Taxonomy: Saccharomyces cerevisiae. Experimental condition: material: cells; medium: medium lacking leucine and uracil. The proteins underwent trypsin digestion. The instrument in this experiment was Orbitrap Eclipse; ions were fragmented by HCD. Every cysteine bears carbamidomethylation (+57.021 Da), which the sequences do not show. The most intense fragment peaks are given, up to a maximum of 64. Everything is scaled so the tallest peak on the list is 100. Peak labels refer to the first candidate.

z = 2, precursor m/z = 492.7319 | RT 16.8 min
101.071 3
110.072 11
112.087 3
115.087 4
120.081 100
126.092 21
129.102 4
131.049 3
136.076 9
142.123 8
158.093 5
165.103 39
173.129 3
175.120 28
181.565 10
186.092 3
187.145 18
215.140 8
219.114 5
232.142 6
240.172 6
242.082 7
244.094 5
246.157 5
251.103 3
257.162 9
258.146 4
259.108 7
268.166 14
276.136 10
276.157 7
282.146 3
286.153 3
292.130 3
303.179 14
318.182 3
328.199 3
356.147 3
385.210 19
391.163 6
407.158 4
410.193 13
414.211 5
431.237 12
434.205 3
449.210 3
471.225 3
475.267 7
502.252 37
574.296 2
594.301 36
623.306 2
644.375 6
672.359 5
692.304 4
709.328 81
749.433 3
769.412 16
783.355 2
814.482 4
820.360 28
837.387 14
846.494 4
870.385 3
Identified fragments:
mz,ion
175.12,y1 +R
232.14,y2 +G
303.18,y3 +A
431.24,y4 +Q
594.30,y5 +Y
709.33,y6 +D
837.39,y7 +Q
276.14,b2 +FQ
391.16,b3 +D
158.09,y1-NH3
286.15,y3-NH3
414.21,y4-NH3
692.30,y6-NH3
820.36,y7-NH3
410.19,y7-H2O++
259.11,b2-NH3
244.09,int. QD
292.13,int. YQ
407.16,int. QDY
101.07,imm(Q)
112.09,imm(R-NH3)
120.08,imm(F)
136.08,imm(Y)
Proposed peptide: FQDYQAGR
Assignment confidence: secure
Competing matches: none found
PTMs: none
Monoisotopic mass: 983.4461 Da
Precursor error: +3.2 ppm
Source protein: Nucleoporin NUP116/NSP116 (NUP116, Q02630)
Location: 158-165
Species: Saccharomyces cerevisiae
Measured neutral mass: 983.449 Da